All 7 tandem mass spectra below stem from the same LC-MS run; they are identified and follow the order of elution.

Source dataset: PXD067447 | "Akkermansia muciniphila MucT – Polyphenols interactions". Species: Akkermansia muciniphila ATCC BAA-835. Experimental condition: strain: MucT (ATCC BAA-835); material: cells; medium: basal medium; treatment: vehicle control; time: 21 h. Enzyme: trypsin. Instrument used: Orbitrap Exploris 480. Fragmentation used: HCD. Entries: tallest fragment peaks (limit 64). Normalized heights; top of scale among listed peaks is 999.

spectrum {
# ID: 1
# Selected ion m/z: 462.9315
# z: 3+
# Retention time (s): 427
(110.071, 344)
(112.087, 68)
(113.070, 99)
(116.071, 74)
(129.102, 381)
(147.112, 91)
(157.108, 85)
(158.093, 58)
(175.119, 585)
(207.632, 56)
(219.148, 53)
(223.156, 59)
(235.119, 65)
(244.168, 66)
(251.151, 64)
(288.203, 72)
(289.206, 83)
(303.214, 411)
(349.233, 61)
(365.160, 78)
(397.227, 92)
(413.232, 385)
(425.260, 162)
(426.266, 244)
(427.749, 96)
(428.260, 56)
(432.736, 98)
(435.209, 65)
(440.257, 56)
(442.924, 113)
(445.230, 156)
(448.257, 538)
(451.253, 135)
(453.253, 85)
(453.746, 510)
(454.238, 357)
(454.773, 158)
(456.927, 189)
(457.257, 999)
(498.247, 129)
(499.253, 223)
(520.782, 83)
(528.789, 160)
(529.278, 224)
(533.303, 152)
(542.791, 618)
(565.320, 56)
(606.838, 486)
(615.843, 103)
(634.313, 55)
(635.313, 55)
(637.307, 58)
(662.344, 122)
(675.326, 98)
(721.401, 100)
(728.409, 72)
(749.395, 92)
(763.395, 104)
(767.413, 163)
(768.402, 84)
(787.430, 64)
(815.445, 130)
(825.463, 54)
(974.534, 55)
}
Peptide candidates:
- TRRPLTETEKR (almost certain, 99%)
Formula: C57H103N21O19; Protein match: peptide-methionine (R)-S-oxide reductase (Amuc_1329, B2UKN0)
What each peak is: 175.119 -> y1, 303.214 -> y2, 533.303 -> y4, 662.344 -> y5, 763.395 -> y6, 565.320 -> y9++, 207.632 -> b3++, 427.749 -> b7++, 542.791 -> b9++, 606.838 -> b10++, 157.108 -> y1-H2O, 158.093 -> y1-NH3, 397.227 -> b3-NH3, 456.927 -> precursor-H2O+++, 457.257 -> precursor-NH3+++, 445.230 -> internal-LTET, 112.087 -> imm. R-NH3

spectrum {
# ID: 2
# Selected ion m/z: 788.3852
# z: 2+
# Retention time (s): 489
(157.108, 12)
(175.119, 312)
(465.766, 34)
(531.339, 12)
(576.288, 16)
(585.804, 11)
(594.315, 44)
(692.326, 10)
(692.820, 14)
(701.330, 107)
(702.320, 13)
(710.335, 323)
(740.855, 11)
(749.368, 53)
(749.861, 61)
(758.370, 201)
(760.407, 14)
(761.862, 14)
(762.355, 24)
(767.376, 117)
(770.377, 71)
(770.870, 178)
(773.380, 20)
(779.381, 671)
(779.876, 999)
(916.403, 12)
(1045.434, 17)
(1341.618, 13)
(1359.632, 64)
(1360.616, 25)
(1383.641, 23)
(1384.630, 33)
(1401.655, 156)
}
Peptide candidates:
- QMEQENRESLRR (highly likely, 90%)
Formula: C61H106N24O23S; Protein match: Uncharacterized protein (Amuc_1394, B2UKU5)
What each peak is: 175.119 -> y1, 531.339 -> y4, 465.766 -> y7++, 594.315 -> y9++, 916.403 -> b7, 1045.434 -> b8, 1401.655 -> b11, 701.330 -> b11++, 157.108 -> y1-H2O, 585.804 -> y9-NH3++, 1383.641 -> b11-H2O, 1384.630 -> b11-NH3, 692.326 -> b11-H2O++, 692.820 -> b11-NH3++, 779.381 -> precursor-H2O++, 779.876 -> precursor-NH3++

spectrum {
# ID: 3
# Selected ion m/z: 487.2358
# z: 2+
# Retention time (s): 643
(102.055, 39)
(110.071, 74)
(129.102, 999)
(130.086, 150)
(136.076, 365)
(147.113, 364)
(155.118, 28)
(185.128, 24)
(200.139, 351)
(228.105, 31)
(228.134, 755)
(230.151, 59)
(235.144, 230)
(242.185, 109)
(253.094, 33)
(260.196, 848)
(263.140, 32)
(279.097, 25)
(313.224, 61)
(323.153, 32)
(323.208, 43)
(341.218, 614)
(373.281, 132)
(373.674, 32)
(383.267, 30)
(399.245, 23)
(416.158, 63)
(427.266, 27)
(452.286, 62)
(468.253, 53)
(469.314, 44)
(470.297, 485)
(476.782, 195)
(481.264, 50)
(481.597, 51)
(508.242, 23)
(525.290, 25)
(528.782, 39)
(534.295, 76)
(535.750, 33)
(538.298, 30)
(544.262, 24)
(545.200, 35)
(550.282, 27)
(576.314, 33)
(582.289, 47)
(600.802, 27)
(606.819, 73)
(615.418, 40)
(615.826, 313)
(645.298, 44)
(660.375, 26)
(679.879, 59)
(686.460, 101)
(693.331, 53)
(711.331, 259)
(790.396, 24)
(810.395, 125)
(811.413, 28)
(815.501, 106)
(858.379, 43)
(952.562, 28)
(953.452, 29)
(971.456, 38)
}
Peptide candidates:
- YVENYGTK (almost certain, 99%)
Formula: C44H64N10O15; Protein match: Uncharacterized protein (Amuc_1412, B2UKW2)
What each peak is: 147.113 -> y1, 582.289 -> y5, 711.331 -> y6, 810.395 -> y7, 263.140 -> b2, 129.102 -> y1-H2O, 130.086 -> y1-NH3, 230.151 -> y2-H2O, 235.144 -> a2, 102.055 -> imm. E, 136.076 -> imm. Y
Probably mixed in: TKYDHEANKLLK (3+), giving 260.196 -> y2, 373.281 -> y3, 508.242 -> b4, 615.418 -> y5, 645.298 -> b5, 686.460 -> y6, 815.501 -> y7, 952.562 -> y8

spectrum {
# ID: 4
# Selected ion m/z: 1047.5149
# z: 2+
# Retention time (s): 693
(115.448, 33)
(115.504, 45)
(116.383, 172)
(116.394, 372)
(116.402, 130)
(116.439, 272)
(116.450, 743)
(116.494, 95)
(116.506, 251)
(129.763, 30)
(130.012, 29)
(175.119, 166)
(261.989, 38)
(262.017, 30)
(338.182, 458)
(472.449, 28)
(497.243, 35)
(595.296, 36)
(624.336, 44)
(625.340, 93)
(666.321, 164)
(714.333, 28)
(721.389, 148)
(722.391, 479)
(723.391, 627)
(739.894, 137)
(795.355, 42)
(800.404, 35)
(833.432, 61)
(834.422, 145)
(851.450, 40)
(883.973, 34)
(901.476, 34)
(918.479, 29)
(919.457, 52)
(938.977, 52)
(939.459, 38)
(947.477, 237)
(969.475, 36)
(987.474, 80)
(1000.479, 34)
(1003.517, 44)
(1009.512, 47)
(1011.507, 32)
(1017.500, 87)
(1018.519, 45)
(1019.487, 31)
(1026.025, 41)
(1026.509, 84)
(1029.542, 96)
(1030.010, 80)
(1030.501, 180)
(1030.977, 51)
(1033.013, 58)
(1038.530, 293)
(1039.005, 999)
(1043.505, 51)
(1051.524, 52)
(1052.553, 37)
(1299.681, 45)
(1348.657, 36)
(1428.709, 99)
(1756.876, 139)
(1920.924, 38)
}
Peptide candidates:
- AEQASELASRQKEQAEYR (highly likely, 90%)
Formula: C86H140N28O33; Protein match: Uncharacterized protein (Amuc_1230, B2URH0)
What each peak is: 175.119 -> y1, 338.182 -> y2, 666.321 -> y5, 795.355 -> y6, 1051.524 -> y8, 739.894 -> y12++, 947.477 -> y16++, 1043.505 -> b10, 1299.681 -> b12, 1428.709 -> b13, 1756.876 -> b16, 595.296 -> y9-H2O++, 1348.657 -> y11-NH3, 938.977 -> y16-NH3++, 1039.005 -> precursor-NH3++

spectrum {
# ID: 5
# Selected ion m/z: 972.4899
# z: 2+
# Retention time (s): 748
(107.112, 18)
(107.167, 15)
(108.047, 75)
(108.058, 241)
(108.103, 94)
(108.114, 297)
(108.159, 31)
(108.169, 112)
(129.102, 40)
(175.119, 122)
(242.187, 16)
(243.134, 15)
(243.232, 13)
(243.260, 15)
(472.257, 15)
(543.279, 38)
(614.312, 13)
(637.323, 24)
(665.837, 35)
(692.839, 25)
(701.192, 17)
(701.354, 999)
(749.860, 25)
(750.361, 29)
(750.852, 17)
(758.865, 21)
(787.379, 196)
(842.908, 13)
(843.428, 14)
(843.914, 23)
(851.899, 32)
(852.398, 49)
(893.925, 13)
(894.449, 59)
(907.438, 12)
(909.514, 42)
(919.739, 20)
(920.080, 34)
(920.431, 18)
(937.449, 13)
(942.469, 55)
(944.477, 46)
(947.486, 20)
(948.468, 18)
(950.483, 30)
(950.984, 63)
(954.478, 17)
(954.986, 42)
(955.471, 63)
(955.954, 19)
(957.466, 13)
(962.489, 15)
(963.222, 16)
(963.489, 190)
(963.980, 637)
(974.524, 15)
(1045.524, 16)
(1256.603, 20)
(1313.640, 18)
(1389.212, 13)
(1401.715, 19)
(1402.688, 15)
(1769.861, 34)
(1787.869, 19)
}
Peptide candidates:
- LKEGDAGPNTGGMGAVASRR (highly likely, 90%)
Formula: C78H134N28O28S; Protein match: Phosphoribosylamine--glycine ligase (purD, B2UN65)
What each peak is: 175.119 -> y1, 637.323 -> y13++, 665.837 -> y14++, 1401.715 -> y15, 701.354 -> y15++, 758.865 -> y16++, 787.379 -> y17++, 851.899 -> y18++, 242.187 -> b2, 543.279 -> b5, 614.312 -> b6, 1769.861 -> b19, 472.257 -> y4-NH3, 944.477 -> y10-NH3, 1045.524 -> y11-NH3, 1256.603 -> y13-NH3, 1313.640 -> y14-NH3, 692.839 -> y15-NH3++, 749.860 -> y16-H2O++, 750.361 -> y16-NH3++, 907.438 -> y19-NH3++, 963.489 -> precursor-H2O++, 963.980 -> precursor-NH3++, 852.398 -> y18++ isotope

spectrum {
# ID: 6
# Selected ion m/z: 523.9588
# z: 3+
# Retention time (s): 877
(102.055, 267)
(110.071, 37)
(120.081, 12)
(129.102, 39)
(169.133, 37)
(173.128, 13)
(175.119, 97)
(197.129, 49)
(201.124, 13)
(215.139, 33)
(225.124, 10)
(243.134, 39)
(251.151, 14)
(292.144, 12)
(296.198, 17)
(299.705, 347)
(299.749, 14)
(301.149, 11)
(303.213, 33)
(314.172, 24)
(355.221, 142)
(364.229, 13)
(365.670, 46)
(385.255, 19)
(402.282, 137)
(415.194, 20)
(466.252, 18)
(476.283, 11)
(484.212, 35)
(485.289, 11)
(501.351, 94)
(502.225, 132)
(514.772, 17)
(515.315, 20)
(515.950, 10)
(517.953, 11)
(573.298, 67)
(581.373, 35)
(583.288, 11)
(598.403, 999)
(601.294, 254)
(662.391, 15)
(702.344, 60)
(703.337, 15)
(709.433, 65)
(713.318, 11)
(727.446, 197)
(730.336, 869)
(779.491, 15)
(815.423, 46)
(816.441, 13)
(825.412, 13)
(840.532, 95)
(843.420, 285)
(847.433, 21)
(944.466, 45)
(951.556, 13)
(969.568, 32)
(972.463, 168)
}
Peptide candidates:
- REESVEIEPVVKR (almost certain, 99%)
Formula: C67H116N20O23; Protein match: Hyalurononglucosaminidase (Amuc_0052, B2ULA9)
What each peak is: 175.119 -> y1, 303.213 -> y2, 402.282 -> y3, 501.351 -> y4, 598.403 -> y5, 299.705 -> y5++, 727.446 -> y6, 364.229 -> y6++, 840.532 -> y7, 969.568 -> y8, 485.289 -> y8++, 415.194 -> b3, 502.225 -> b4, 601.294 -> b5, 301.149 -> b5++, 730.336 -> b6, 365.670 -> b6++, 843.420 -> b7, 972.463 -> b8, 385.255 -> y3-NH3, 581.373 -> y5-NH3, 709.433 -> y6-H2O, 355.221 -> y6-H2O++, 951.556 -> y8-H2O, 476.283 -> y8-H2O++, 484.212 -> b4-H2O, 583.288 -> b5-H2O, 292.144 -> b5-H2O++, 825.412 -> b7-H2O, 573.298 -> a5, 702.344 -> a6, 815.423 -> a7, 944.466 -> a8, 517.953 -> precursor-H2O+++, 169.133 -> internal-PV-CO, 197.129 -> internal-PV, 215.139 -> internal-EI-CO, 225.124 -> internal-EI-H2O, 243.134 -> internal-EI, 296.198 -> internal-PVV, 102.055 -> imm. E

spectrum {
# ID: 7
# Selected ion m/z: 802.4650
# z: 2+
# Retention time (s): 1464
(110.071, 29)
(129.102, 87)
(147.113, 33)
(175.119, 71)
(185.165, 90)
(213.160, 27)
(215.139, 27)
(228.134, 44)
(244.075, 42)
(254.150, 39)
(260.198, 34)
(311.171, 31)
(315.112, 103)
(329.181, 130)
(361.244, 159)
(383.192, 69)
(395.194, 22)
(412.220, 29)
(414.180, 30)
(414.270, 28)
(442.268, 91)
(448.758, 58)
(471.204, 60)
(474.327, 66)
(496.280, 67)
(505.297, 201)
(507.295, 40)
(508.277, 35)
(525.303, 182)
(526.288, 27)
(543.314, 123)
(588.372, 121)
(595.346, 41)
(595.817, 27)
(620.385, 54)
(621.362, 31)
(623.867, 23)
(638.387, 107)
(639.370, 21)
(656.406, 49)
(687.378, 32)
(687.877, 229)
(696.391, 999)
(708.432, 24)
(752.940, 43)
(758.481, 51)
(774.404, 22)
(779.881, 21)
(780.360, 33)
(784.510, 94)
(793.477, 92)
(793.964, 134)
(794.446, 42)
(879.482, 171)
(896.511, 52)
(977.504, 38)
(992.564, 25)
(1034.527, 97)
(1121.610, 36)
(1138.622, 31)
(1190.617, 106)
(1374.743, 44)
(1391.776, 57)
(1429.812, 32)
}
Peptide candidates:
- VIPGVELPPRNGISR (highly likely, 90%)
Formula: C71H122N22O20; Protein match: Aminomethyltransferase (gcvT, B2UNH2)
What each peak is: 175.119 -> y1, 896.511 -> y8, 448.758 -> y8++, 505.297 -> y9++, 1138.622 -> y10, 1391.776 -> y13, 696.391 -> y13++, 752.940 -> y14++, 213.160 -> b2, 595.346 -> b6, 708.432 -> b7, 1429.812 -> b14, 879.482 -> y8-NH3, 992.564 -> y9-NH3, 1121.610 -> y10-NH3, 1374.743 -> y13-NH3, 687.378 -> y13-H2O++, 687.877 -> y13-NH3++, 185.165 -> a2, 793.964 -> precursor-NH3++, 254.150 -> internal-PGV, 383.192 -> internal-PGVE, 496.280 -> internal-PGVEL